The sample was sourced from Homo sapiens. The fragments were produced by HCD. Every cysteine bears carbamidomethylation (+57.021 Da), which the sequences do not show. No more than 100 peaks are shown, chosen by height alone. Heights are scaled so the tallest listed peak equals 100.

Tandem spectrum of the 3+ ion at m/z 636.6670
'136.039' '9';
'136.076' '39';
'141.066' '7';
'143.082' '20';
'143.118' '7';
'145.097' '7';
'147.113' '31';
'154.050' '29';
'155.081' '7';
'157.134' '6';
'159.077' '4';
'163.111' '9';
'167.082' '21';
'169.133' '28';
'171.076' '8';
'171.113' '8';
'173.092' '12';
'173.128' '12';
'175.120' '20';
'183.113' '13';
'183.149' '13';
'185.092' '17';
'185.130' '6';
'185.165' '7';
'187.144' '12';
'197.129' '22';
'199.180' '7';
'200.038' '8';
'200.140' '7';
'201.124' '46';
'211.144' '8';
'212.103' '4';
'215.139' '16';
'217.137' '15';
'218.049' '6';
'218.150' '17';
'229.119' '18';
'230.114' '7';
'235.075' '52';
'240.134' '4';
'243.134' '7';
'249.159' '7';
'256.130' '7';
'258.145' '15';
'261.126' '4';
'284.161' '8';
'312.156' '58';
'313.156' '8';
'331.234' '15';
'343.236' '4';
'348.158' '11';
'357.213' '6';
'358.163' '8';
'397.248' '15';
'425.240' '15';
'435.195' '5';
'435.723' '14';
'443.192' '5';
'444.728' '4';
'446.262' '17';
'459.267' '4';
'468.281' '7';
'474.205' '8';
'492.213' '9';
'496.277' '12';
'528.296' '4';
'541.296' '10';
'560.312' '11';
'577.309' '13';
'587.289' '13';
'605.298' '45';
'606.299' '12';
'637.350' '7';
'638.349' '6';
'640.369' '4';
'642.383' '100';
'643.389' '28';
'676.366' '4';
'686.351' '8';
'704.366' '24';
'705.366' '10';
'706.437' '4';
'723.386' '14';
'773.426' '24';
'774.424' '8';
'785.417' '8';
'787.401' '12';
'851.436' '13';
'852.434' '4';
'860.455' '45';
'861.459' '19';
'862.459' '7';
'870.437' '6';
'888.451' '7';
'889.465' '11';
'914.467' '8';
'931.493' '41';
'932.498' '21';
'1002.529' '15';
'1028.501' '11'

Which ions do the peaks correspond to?
642.383  y6
312.156  int. PVD
235.075  b2
201.124  y2-NH3
860.455  y8
605.298  b6
931.493  y9
147.113  y1
643.389  y6 isotope
169.133  int. PV-CO
704.366  b7
773.426  y7
197.129  int. PV
932.498  y9 isotope
143.082  int. AA
861.459  y8 isotope
229.119  int. DI
446.262  y4
218.150  y2
331.234  y3
1002.529  y10
425.240  int. PVDI
258.145  int. ISG
587.289  b6-H2O
496.277  int. PVDIA
606.299  b6 isotope
787.401  b8-H2O
173.092  int. TA
348.158  b3
541.296  b6-CH4SO
705.366  b7 isotope
492.213  b5
474.205  b5-H2O
171.113  int. GL
774.424  y7 isotope
284.161  b3-CH4SO
313.156  int. PVD isotope
914.467  y9-NH3
171.076  b2-CH4SO
686.351  b7-H2O
200.140  y2-H2O
888.451  b9-H2O
141.066  int. AS-H2O
143.118  int. GL-CO
155.081  int. TA-H2O
145.097  int. TA-CO
230.114  int. AAS
862.459  y8 2nd isotope
357.213  int. SGLV
157.134  int. IA-CO
185.130  int. IA
435.195  b4
212.103  int. AAS-H2O
240.134  int. ISG-H2O
261.126  int. M[+15.9949]I
676.366  a7
640.369  b7-CH4SO
159.077  int. AS

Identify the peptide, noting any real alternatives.
1. SM[+15.9949]ISGLVTTAASMPVDIAK	almost certain

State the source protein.
Mitochondrial 2-oxoglutarate/malate carrier protein (SLC25A11, Q02978), residues 226 to 244.